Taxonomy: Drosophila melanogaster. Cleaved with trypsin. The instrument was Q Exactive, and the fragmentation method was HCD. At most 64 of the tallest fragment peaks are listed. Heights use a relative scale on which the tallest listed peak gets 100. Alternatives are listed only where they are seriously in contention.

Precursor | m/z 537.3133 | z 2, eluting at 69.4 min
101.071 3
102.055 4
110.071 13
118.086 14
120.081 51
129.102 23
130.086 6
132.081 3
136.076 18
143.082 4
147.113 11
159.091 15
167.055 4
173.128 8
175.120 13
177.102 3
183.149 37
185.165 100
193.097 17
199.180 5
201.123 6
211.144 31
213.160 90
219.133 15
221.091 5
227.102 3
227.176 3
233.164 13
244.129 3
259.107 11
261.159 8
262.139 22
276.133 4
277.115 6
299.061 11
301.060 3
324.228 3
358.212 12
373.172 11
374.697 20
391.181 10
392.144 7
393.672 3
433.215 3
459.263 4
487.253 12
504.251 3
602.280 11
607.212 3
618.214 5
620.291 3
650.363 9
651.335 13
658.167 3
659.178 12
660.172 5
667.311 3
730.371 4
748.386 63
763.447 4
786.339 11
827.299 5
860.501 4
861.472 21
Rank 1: VLLPIFEDK, confident, 99%
Explained intensity: 70% | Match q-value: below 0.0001 | Protein: Nuclear pore membrane glycoprotein 210 (Gp210, A1Z6H7) | Position in protein: 28-36 | Taxon: Drosophila melanogaster | Measured neutral mass: 1072.612 Da | Order not shown by the fragments: V1-L2, I5-F6
Assignments:
101.071 3 ?
102.055 4 E immonium
110.071 13 ?
118.086 14 ?
120.081 51 F immonium
129.102 23 y_1-H2O
130.086 6 y_1-NH3
132.081 3 ?
136.076 18 ?
143.082 4 ?
147.113 11 y_1
159.091 15 ?
167.055 4 ?
173.128 8 ?
175.120 13 ?
177.102 3 ?
183.149 37 internal-LP-CO
185.165 100 a_2
193.097 17 ?
199.180 5 internal-LL-CO
201.123 6 ?
211.144 31 internal-LP
213.160 90 b_2
219.133 15 ?
221.091 5 ?
227.102 3 ?
227.176 3 internal-LL
233.164 13 internal-IF-CO
244.129 3 y_2-H2O
259.107 11 ?
261.159 8 internal-IF
262.139 22 y_2
276.133 4 ?
277.115 6 ?
299.061 11 ?
301.060 3 ?
324.228 3 internal-LLP
358.212 12 internal-PIF
373.172 11 y_3-H2O
374.697 20 y_6++
391.181 10 y_3
392.144 7 internal-FED
393.672 3 ?
433.215 3 ?
459.263 4 ?
487.253 12 internal-PIFE
504.251 3 ?
602.280 11 internal-PIFED
607.212 3 ?
618.214 5 ?
620.291 3 ?
650.363 9 ?
651.335 13 y_5
658.167 3 ?
659.178 12 ?
660.172 5 ?
667.311 3 ?
730.371 4 y_6-H2O
748.386 63 y_6
763.447 4 ?
786.339 11 ?
827.299 5 ?
860.501 4 ?
861.472 21 y_7